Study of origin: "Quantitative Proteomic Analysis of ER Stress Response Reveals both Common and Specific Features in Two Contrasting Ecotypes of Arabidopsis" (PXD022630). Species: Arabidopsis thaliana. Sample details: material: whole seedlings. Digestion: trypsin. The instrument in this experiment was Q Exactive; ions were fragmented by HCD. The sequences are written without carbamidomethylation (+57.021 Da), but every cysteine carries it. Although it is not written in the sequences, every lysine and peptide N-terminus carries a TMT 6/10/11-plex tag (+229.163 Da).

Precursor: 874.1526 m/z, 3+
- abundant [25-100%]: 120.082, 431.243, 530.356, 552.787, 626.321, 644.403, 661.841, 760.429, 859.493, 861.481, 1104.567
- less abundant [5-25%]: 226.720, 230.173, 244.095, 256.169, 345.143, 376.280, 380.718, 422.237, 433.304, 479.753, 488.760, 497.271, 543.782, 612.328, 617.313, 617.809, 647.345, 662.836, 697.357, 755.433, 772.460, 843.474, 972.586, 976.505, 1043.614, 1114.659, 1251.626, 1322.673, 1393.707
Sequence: MATNLTDQFAALAALSQNPGK
Est. probability: 0.99
Modified residues: only the fixed ones
Precursor mass error: +10.0 ppm
Matched intensity: 63%
Backbone bonds with an ion: 17 of 20
Observed mass: 2619.436 Da
Order not shown by the fragments: M1-N4
Interpreted peaks: Imm-F (120.082); intact tag (230.173); internal DQ (244.095); internal AAL (256.169); internal TDQ (345.143); y1+ (376.280); y2+ (433.304); y3+ (530.356); y4+ (644.403); b4+ (647.345); y5-NH3+ (755.433); b5+ (760.429); y5+ (772.460); b6-H2O+ (843.474); y6+ (859.493); b6+ (861.481); y7+ (972.586); b7+ (976.505); y8+ (1043.614); b8+ (1104.567); y9+ (1114.659); b9+ (1251.626); b10+ (1322.673); b11+ (1393.707)